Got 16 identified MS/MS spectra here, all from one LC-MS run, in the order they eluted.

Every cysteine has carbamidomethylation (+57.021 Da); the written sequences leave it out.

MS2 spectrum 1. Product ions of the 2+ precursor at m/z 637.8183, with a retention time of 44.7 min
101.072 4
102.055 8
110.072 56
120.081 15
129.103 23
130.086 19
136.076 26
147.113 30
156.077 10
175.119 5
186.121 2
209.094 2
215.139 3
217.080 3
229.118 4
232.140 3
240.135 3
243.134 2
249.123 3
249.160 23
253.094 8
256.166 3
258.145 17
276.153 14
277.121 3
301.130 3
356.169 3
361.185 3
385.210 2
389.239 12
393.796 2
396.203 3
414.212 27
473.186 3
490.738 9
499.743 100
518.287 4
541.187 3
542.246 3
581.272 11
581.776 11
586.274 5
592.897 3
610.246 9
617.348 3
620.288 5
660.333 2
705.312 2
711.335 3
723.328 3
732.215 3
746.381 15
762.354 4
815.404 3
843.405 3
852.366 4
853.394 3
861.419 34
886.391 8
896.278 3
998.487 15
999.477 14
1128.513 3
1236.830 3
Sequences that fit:
#1 LYHN(deam)EVEIEK: very strong
Bond coverage: 9 of 9; Order not shown by the fragments: none
Annotated peaks: y1 = 147.113, y2 = 276.153, y3 = 389.239, y4 = 518.287, y5 = 617.348, y6 = 746.381, y7 = 861.419, y8 = 998.487, y8(2+) = 499.743, y9(2+) = 581.272, b3 = 414.212, b7 = 886.391, b8 = 999.477, b9 = 1128.513, y1-H2O = 129.103, y1-NH3 = 130.086, y2-H2O = 258.145, y7-H2O = 843.405, y8-H2O(2+) = 490.738, b3-H2O = 396.203, a2 = 249.160, int. EI-CO = 215.139, int. EV = 229.118, int. EI = 243.134, int. HN(deam) = 253.094, int. YH = 301.130, int. N(deam)EVE = 473.186, Imm-E = 102.055, Imm-H = 110.072, Imm-Y = 136.076, y9(2+) iso1 = 581.776

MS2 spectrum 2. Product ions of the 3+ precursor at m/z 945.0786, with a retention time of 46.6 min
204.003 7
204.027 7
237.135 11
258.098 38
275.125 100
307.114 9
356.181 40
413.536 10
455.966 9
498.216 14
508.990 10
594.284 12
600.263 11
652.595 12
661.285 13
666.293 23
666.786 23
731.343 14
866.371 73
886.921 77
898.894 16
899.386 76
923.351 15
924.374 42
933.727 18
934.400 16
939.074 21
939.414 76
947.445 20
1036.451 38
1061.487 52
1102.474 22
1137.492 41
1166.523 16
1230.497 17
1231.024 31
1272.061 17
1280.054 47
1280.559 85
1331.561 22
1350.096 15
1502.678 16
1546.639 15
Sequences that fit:
#1 HHVELDQQN(deam)GEVDGHTICQHCYR: strong
Bond coverage: 9 of 22; Order not shown by the fragments: E4-D6, Q7-N9, G10-D13, G14-H15, C18-H20, C21-R23
Annotated peaks: y3 = 498.216, y6 = 923.351, y7 = 1036.451, y8 = 1137.492, y10 = 1331.561, y10(2+) = 666.293, y14(2+) = 866.371, y20(2+) = 1230.497, y21(2+) = 1280.054, b2 = 275.125, b6 = 731.343, b9 = 1102.474, b13 = 1502.678, b16(2+) = 899.386, b3-H2O = 356.181, precursor-H2O(3+) = 939.074, precursor-NH3(3+) = 939.414, int. HV = 237.135, y21(2+) iso1 = 1280.559

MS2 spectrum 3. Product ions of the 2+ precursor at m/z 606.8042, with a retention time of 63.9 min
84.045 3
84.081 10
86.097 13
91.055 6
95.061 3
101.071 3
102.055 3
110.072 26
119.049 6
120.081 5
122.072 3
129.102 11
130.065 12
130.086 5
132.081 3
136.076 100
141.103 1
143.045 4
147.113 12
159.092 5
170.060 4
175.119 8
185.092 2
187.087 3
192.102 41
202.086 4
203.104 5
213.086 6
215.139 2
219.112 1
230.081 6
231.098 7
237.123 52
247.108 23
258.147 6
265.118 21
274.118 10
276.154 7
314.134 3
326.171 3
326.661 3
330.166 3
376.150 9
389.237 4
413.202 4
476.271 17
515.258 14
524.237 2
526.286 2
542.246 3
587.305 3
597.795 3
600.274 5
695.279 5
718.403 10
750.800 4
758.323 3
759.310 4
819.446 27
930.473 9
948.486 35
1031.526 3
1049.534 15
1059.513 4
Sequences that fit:
#1 YTETLESIEK: very strong
Bond coverage: 8 of 9; Order not shown by the fragments: L5-E6
Annotated peaks: y1 = 147.113, y2 = 276.154, y3 = 389.237, y4 = 476.271, y6 = 718.403, y7 = 819.446, y8 = 948.486, y9 = 1049.534, b2 = 265.118, y1-H2O = 129.102, y1-NH3 = 130.086, y2-H2O = 258.147, y5-H2O = 587.305, y8-H2O = 930.473, y9-H2O = 1031.526, b2-H2O = 247.108, b3-H2O = 376.150, a2 = 237.123, precursor-H2O(2+) = 597.795, int. TE-CO = 203.104, int. TE-H2O = 213.086, int. TL = 215.139, int. TE = 231.098, int. LES = 330.166, Imm-E-H2O = 84.045, Imm-K-NH3 = 84.081, Imm-L/I = 86.097, Imm-E = 102.055, Imm-Y = 136.076

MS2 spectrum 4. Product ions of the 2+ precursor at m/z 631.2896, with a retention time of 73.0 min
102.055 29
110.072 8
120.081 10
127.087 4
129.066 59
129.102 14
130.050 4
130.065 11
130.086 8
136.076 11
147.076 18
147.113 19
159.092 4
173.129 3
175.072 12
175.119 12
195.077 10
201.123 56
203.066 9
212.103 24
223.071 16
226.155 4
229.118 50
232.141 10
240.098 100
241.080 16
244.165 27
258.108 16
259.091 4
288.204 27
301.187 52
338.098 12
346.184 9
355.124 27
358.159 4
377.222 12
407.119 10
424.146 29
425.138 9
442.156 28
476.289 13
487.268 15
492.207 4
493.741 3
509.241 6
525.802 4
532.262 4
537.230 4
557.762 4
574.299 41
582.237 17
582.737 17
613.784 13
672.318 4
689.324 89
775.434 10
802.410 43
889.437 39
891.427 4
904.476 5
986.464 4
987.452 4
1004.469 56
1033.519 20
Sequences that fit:
#1 EQN(deam)SLDSWGPK: very strong
Bond coverage: 9 of 10; Order not shown by the fragments: E1-Q2
Annotated peaks: y1 = 147.113, y2 = 244.165, y3 = 301.187, y4 = 487.268, y5 = 574.299, y6 = 689.324, y7 = 802.410, y8 = 889.437, y9 = 1004.469, b2 = 258.108, y1-H2O = 129.102, y1-NH3 = 130.086, y2-H2O = 226.155, y9-H2O = 986.464, y10-H2O(2+) = 557.762, b2-H2O = 240.098, b2-NH3 = 241.080, b3-H2O = 355.124, b4-H2O = 442.156, a1 = 102.055, int. SL-CO = 173.129, int. N(deam)S-CO = 175.072, int. SL = 201.123, int. N(deam)S = 203.066, int. LD = 229.118, Imm-W = 159.092

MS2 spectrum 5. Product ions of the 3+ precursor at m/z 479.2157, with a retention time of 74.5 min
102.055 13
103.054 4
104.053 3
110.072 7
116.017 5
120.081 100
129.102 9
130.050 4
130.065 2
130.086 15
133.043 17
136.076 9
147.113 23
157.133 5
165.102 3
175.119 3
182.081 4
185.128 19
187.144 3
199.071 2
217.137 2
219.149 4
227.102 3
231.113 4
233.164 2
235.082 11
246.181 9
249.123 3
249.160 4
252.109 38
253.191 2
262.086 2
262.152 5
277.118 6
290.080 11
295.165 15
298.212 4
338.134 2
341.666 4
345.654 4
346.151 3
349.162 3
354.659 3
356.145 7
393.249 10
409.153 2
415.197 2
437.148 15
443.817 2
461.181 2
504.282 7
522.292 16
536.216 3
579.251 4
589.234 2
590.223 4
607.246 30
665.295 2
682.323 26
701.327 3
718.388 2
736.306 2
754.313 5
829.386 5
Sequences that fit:
#1 NHPEEFCEFVK: very strong
Bond coverage: 8 of 10; Order not shown by the fragments: N1-H2
Annotated peaks: y1 = 147.113, y2 = 246.181, y3 = 393.249, y4 = 522.292, y5 = 682.323, y5(2+) = 341.666, y6 = 829.386, y6(2+) = 415.197, b2 = 252.109, b3 = 349.162, b5 = 607.246, b6 = 754.313, y1-H2O = 129.102, y1-NH3 = 130.086, y4-H2O = 504.282, y5-NH3 = 665.295, b2-NH3 = 235.082, b4-NH3 = 461.181, b5-H2O = 589.234, b5-NH3 = 590.223, b6-H2O = 736.306, a5 = 579.251, int. PE = 227.102, int. EF-CO = 249.123, int. CE-CO = 262.086, int. EF = 277.118, int. CE = 290.080, int. PEE-H2O = 338.134, int. PEE = 356.145, int. EFC = 437.148, int. CEFV = 536.216, Imm-E = 102.055, Imm-H = 110.072, Imm-F = 120.081, Imm-C(cam) = 133.043

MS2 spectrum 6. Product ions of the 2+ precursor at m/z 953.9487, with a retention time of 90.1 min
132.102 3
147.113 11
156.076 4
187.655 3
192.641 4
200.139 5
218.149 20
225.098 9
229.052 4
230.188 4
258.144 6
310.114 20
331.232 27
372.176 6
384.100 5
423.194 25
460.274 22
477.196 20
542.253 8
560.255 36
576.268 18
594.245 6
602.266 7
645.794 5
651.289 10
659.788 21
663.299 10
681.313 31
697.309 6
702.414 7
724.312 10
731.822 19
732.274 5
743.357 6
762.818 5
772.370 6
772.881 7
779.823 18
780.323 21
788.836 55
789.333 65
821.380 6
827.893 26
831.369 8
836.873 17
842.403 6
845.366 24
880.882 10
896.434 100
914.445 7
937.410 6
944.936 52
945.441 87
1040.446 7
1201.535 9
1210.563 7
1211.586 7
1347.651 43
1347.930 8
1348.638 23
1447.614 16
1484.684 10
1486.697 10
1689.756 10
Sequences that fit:
#1 N(deam)HGLHHCNSFLEELAK: very strong
Bond coverage: 12 of 15; Order not shown by the fragments: C7-F10
Annotated peaks: y1 = 147.113, y2 = 218.149, y3 = 331.232, y4 = 460.274, y6 = 702.414, y10 = 1210.563, y11 = 1347.651, y12 = 1484.684, y14(2+) = 827.893, y15(2+) = 896.434, b3 = 310.114, b4 = 423.194, b5 = 560.255, b6 = 697.309, b11(2+) = 659.788, b12 = 1447.614, b12(2+) = 724.312, b13(2+) = 788.836, b14 = 1689.756, b14(2+) = 845.366, b15(2+) = 880.882, y2-H2O = 200.139, b5-H2O = 542.253, b8-H2O(2+) = 477.196, b10-H2O(2+) = 594.245, b11-NH3(2+) = 651.289, b13-H2O(2+) = 779.823, b13-NH3(2+) = 780.323, b14-NH3(2+) = 836.873, a2 = 225.098, precursor-H2O(2+) = 944.936, precursor-NH3(2+) = 945.441, int. LEE = 372.176, b13(2+) iso1 = 789.333

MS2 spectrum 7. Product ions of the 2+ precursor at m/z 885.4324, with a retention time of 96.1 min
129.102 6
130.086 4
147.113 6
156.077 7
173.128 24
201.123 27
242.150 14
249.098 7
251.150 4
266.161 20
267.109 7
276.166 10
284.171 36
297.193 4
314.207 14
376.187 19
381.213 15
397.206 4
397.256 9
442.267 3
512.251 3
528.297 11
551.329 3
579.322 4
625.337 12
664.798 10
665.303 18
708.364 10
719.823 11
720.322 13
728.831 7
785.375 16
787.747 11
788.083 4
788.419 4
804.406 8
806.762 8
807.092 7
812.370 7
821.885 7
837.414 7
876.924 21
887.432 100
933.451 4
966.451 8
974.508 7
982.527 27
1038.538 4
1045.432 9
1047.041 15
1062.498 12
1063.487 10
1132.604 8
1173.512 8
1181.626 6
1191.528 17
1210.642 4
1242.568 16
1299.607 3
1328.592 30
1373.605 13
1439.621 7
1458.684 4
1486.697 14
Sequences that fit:
#1 SIIQHEEEFEMLHK: very strong
Bond coverage: 11 of 13; Order not shown by the fragments: S1-I2, F9-E10
Annotated peaks: y1 = 147.113, y2 = 284.171, y3 = 397.256, y4 = 528.297, y6 = 804.406, y7 = 933.451, y8 = 1062.498, y9 = 1191.528, y10 = 1328.592, y10(2+) = 664.798, y11(2+) = 728.831, y12(2+) = 785.375, b2 = 201.123, b3 = 314.207, b4 = 442.267, b5 = 579.322, b6 = 708.364, b7 = 837.414, b8 = 966.451, b10 = 1242.568, b11 = 1373.605, b12 = 1486.697, b13(2+) = 812.370, y1-H2O = 129.102, y1-NH3 = 130.086, y2-H2O = 266.161, y9-H2O = 1173.512, y11-NH3 = 1439.621, y11-H2O(2+) = 719.823, y11-NH3(2+) = 720.322, a2 = 173.128, a5 = 551.329, a12 = 1458.684, precursor-NH3(2+) = 876.924, int. IQ = 242.150, int. HE-H2O = 249.098, int. LH = 251.150, int. HE = 267.109

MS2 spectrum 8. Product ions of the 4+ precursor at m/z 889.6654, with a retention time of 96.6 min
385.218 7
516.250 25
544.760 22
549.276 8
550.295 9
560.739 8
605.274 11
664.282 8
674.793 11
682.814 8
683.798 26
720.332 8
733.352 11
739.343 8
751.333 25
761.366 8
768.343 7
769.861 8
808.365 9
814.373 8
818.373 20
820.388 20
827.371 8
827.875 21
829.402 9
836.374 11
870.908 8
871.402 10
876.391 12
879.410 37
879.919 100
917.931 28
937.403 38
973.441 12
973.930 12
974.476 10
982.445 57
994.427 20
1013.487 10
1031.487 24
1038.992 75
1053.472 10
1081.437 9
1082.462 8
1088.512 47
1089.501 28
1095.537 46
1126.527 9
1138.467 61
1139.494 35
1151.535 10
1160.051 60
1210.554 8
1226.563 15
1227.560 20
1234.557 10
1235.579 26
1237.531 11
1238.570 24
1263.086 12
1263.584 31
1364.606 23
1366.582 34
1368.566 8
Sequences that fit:
#1 SRNETYGEGSGVEILENRPYTDGPGGSGQYTHK: very strong
Bond coverage: 17 of 32; Order not shown by the fragments: S1-Y6, N17-Y20, T21-D22, P24-G26, G28-Y30, T31-K33
Annotated peaks: y3 = 385.218, y6 = 733.352, y7 = 820.388, y10 = 1031.487, y10(2+) = 516.250, y11 = 1088.512, y11(2+) = 544.760, y17(2+) = 917.931, y18(2+) = 982.445, y19(2+) = 1038.992, y20(2+) = 1095.537, y21(2+) = 1160.051, b6 = 751.333, b7 = 808.365, b8 = 937.403, b9 = 994.427, b10 = 1081.437, b11 = 1138.467, b12 = 1237.531, b13 = 1366.582, b13(2+) = 683.798, b20(2+) = 1126.527, b22(2+) = 1234.557, b23(2+) = 1263.086, y10-H2O = 1013.487, y18-H2O(2+) = 973.441, y18-NH3(2+) = 973.930, y21-NH3(2+) = 1151.535, b11-H2O(2+) = 560.739, b13-H2O(2+) = 674.793, b23(2+) iso1 = 1263.584

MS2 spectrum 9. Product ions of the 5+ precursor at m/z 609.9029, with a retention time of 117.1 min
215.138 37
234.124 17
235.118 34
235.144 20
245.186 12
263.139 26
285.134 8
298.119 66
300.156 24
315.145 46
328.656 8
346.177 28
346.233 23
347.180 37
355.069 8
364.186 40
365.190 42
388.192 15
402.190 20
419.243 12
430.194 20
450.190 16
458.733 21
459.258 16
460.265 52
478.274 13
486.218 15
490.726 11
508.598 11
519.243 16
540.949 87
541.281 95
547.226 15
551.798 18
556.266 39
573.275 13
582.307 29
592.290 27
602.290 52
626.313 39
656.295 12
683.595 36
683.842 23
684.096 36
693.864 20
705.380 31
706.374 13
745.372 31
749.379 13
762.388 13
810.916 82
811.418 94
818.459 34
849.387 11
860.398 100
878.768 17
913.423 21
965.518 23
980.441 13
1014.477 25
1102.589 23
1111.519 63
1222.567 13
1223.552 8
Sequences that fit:
#1 WQPTASEPVKDADPHFHHFLLSQTEK: strong
Bond coverage: 11 of 25; Order not shown by the fragments: W1-Q2, T4-E7, P8-D13, F16-H17, S22-K26
Annotated peaks: y5 = 592.290, y6 = 705.380, y7 = 818.459, y8 = 965.518, y9 = 1102.589, y9(2+) = 551.798, y11(2+) = 693.864, y12(2+) = 762.388, y12(3+) = 508.598, y13(2+) = 810.916, y13(3+) = 540.949, y19(3+) = 749.379, y23(3+) = 878.768, b2 = 315.145, b2-NH3 = 298.119, b11-NH3 = 1222.567, int. KDAD = 430.194, int. PTASE = 486.218, int. PHFH = 519.243, int. PVKDAD = 626.313, y13(3+) iso1 = 541.281, y13(2+) iso1 = 811.418

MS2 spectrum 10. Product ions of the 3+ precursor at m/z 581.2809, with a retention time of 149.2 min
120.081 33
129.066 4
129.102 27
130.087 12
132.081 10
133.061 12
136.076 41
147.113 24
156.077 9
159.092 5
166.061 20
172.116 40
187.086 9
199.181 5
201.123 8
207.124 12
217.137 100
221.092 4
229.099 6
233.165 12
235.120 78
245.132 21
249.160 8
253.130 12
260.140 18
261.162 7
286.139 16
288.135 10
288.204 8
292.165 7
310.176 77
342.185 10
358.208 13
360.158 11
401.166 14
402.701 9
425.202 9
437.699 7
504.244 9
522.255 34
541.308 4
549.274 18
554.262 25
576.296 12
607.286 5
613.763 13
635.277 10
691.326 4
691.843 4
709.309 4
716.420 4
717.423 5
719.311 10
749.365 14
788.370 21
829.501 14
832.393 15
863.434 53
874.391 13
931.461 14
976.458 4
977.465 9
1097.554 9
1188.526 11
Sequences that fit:
#1 MLDGLDPHPMLPN(deam)YK: very strong
Bond coverage: 9 of 14; Order not shown by the fragments: M1-L2, G4-D6, P7-H8, M10-L11
Annotated peaks: y1 = 147.113, y2 = 310.176, y3 = 425.202, y4 = 522.255, y7 = 863.434, y9 = 1097.554, y9(2+) = 549.274, y12(2+) = 691.843, y13(2+) = 749.365, b2 = 245.132, b3 = 360.158, b9 = 976.458, y1-H2O = 129.102, y1-NH3 = 130.087, y2-H2O = 292.165, y4-H2O = 504.244, a2 = 217.137, int. PH-CO = 207.124, int. PM = 229.099, int. PH = 235.120, int. LDG = 286.139, int. PML = 342.185, int. DGLD = 401.166, int. PMLPN(deam) = 554.262, int. PHPML = 576.296, Imm-Y = 136.076

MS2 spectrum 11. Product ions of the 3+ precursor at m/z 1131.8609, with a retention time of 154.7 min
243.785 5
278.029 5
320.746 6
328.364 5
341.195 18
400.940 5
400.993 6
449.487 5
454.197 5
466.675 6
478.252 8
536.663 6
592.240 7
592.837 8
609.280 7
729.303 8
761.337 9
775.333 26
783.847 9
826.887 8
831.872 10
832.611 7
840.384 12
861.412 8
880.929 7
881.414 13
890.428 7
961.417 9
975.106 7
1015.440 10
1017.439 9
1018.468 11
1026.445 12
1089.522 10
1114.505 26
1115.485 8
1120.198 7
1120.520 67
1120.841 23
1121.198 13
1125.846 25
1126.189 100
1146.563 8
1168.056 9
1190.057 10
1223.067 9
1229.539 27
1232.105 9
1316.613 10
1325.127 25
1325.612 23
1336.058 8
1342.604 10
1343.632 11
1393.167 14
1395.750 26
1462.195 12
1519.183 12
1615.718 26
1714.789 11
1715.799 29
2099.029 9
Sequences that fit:
#1 QEVDHHWQASGGPHIVCILDVYENMHHGK: strong
Bond coverage: 11 of 28; Order not shown by the fragments: Q1-V3, D4-H14, C17-I18, Y22-N24, H27-K29
Annotated peaks: y3 = 341.195, y4 = 478.252, y8 = 1015.440, y9 = 1114.505, y10 = 1229.539, y11 = 1342.604, y13 = 1615.718, y14 = 1714.789, y26(2+) = 1519.183, b14(2+) = 783.847, b15(2+) = 840.384, b21(2+) = 1190.057, b24(2+) = 1393.167, y11-NH3 = 1325.612, y22-NH3(2+) = 1223.067, b4-H2O = 454.197, b5-NH3 = 592.240, b6-NH3 = 729.303, b14-NH3(2+) = 775.333, b15-NH3(2+) = 831.872, b16-H2O(2+) = 880.929, b16-NH3(2+) = 881.414, b17-NH3(2+) = 961.417, precursor-H2O(3+) = 1125.846, precursor-NH3(3+) = 1126.189

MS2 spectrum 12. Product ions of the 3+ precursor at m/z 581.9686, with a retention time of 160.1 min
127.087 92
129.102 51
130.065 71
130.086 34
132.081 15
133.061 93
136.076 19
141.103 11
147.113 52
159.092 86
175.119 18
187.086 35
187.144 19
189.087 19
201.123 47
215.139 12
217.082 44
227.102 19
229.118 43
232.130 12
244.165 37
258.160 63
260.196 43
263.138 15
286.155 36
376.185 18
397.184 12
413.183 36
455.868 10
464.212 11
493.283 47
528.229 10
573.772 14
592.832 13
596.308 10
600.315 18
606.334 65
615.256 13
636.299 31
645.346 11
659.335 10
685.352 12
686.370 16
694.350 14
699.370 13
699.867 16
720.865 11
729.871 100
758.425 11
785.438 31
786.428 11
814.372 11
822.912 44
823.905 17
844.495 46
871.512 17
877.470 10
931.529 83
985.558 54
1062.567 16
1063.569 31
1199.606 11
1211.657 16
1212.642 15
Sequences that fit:
#1 VWASTHMSPSWTLLK: very strong
Bond coverage: 10 of 14; Order not shown by the fragments: S4-T5, P9-T12
Annotated peaks: y1 = 147.113, y2 = 260.196, y3(2+) = 187.144, y7 = 844.495, y8 = 931.529, y9 = 1062.567, y10(2+) = 600.315, y12(2+) = 694.350, y13(2+) = 729.871, y14(2+) = 822.912, b2 = 286.155, y1-H2O = 129.102, y1-NH3 = 130.086, y12-H2O(2+) = 685.352, y13-H2O(2+) = 720.865, a2 = 258.160, int. ASTH = 397.184, Imm-W = 159.092

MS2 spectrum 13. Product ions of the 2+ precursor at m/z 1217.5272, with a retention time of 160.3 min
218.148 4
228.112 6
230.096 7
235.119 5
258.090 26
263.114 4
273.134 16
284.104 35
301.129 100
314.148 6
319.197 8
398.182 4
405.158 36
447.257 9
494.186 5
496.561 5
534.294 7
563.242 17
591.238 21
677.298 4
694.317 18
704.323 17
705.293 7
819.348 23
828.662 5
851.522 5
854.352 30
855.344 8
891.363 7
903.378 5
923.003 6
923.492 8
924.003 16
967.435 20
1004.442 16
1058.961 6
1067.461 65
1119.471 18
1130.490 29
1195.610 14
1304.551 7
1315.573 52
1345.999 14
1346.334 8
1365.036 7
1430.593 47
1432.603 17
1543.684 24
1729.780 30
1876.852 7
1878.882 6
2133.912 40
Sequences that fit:
#1 YHPCFWIDGQYLCCSQTAK: very strong
Bond coverage: 15 of 18; Order not shown by the fragments: Y1-H2, G9-Q10, A18-K19
Annotated peaks: y2 = 218.148, y3 = 319.197, y4 = 447.257, y5 = 534.294, y6 = 694.317, y7 = 854.352, y8 = 967.435, y9 = 1130.490, y11 = 1315.573, y12 = 1430.593, y13 = 1543.684, y14 = 1729.780, y15 = 1876.852, y17 = 2133.912, y17(2+) = 1067.461, b2 = 301.129, b3 = 398.182, b6 = 891.363, b7 = 1004.442, b8 = 1119.471, b10 = 1304.551, y6-NH3 = 677.298, y17-NH3(2+) = 1058.961, a2 = 273.134, int. PC-CO = 230.096, int. HP = 235.119, int. PC = 258.090, int. PCF = 405.158, int. CFW = 494.186, int. PCFW = 591.238, int. PCFWI = 704.323, int. PCFWID = 819.348

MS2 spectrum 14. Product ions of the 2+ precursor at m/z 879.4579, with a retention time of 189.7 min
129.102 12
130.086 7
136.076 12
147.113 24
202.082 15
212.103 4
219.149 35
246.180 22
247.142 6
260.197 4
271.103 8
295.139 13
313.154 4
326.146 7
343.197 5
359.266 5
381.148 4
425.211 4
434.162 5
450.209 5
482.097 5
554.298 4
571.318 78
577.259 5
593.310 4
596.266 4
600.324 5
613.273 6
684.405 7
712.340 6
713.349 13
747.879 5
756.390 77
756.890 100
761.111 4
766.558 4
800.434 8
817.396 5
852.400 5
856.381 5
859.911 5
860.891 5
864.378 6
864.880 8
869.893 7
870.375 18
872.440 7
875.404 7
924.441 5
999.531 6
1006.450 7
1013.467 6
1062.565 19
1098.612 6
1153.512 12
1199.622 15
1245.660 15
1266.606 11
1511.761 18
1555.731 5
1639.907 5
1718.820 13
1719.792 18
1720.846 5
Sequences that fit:
#1 FVPSQHYVYMFLVK: very strong
Bond coverage: 7 of 13; Order not shown by the fragments: F1-V2, P3-Q5, Y7-V8, Y9-F11
Annotated peaks: y1 = 147.113, y2 = 246.180, y3 = 359.266, y6 = 800.434, y8 = 1062.565, y9 = 1199.622, y9(2+) = 600.324, y12 = 1511.761, y12(2+) = 756.390, b2 = 247.142, y1-H2O = 129.102, y1-NH3 = 130.086, b12-H2O(2+) = 747.879, a2 = 219.149, int. PSQH = 450.209, int. PSQHY = 613.273, int. PSQHYV = 712.340, Imm-Y = 136.076, y12(2+) iso1 = 756.890

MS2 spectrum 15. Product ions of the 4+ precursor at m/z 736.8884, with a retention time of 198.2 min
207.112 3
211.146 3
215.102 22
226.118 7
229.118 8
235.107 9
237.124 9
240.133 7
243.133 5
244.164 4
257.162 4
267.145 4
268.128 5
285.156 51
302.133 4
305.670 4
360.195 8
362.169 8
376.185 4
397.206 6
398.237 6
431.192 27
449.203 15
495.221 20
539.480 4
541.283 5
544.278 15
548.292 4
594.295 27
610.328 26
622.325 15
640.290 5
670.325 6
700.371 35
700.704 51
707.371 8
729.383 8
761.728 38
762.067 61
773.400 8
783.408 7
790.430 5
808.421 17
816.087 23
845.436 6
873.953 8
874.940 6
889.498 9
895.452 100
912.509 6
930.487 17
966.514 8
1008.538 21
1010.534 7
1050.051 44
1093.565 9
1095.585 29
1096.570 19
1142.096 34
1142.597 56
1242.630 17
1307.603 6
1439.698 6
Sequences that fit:
#1 NAVLTYPSPAALGHLQAEAEKLEQHTR: very strong
Bond coverage: 13 of 26; Order not shown by the fragments: N1-V3, P9-A11, H14-K21, H25-R27
Annotated peaks: y3(2+) = 207.112, y4 = 541.283, y5 = 670.325, y6 = 783.408, y14(2+) = 845.436, y15(2+) = 873.953, y16(2+) = 930.487, y19(2+) = 1050.051, y19(3+) = 700.371, y20(2+) = 1093.565, y20(3+) = 729.383, y21(2+) = 1142.096, y21(3+) = 761.728, y22(3+) = 816.087, b3 = 285.156, b4 = 398.237, b3-H2O = 267.145, b3-NH3 = 268.128, b16-H2O(2+) = 808.421, a3 = 257.162, int. PAA = 240.133, int. TYP = 362.169, int. TYPS = 449.203, y19(3+) iso1 = 700.704, y21(3+) iso1 = 762.067, y21(2+) iso1 = 1142.597

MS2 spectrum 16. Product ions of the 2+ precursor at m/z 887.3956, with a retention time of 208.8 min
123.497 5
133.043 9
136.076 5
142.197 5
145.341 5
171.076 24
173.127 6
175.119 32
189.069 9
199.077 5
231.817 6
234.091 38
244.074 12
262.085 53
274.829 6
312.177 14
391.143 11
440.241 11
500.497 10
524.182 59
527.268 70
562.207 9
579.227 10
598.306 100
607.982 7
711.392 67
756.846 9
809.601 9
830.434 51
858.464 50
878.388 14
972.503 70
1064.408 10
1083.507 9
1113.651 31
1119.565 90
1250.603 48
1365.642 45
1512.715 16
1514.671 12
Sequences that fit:
#1 CTFDMFNFLASQHR: very strong
Bond coverage: 12 of 13; Order not shown by the fragments: C1-T2
Annotated peaks: y1 = 175.119, y2 = 312.177, y3 = 440.241, y4 = 527.268, y5 = 598.306, y6 = 711.392, y7 = 858.464, y8 = 972.503, y9 = 1119.565, y10 = 1250.603, y11 = 1365.642, y12 = 1512.715, y12(2+) = 756.846, b2 = 262.085, b4 = 524.182, b2-H2O = 244.074, b3-H2O = 391.143, a1 = 133.043, a2 = 234.091, precursor-H2O(2+) = 878.388

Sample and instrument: Sample species: Homo sapiens. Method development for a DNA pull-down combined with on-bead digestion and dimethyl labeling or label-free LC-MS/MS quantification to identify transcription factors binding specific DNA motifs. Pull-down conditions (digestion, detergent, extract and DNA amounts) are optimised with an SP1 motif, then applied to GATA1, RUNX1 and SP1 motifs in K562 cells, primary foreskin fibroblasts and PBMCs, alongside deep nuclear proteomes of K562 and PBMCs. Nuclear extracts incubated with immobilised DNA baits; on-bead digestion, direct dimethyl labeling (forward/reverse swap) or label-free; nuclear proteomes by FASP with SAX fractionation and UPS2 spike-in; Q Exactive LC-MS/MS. The peptides come from proteins digested with trypsin. Fragmentation mode: HCD.